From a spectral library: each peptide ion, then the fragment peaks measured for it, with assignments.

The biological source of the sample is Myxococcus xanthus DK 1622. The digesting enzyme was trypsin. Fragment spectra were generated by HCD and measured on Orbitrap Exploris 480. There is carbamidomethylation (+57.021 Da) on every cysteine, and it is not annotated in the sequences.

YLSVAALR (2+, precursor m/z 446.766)
263.103	8	?
272.172	18	?
277.155	10	b2
341.018	11	?
342.019	28	?
343.016	16	?
344.197	9	?
345.158	18	?
359.030	17	?
360.029	40	?
361.027	25	?
361.183	8	?
378.200	6	?
409.233	8	?
420.214	6	?
428.724	38	?
430.086	6	?
430.279	14	y4
435.215	9	?
442.207	8	?
444.222	7	?
475.728	6	?
481.262	6	?
484.240	17	?
493.245	77	?
529.347	11	y5
541.277	8	?
549.787	100	?
576.321	7	?
589.279	11	?
599.321	39	?
616.379	93	y6
655.370	8	?
672.853	20	?
680.357	6	?
688.351	8	?
689.403	11	?
721.382	22	?
729.469	9	y7
784.413	11	?
Match probability: 98%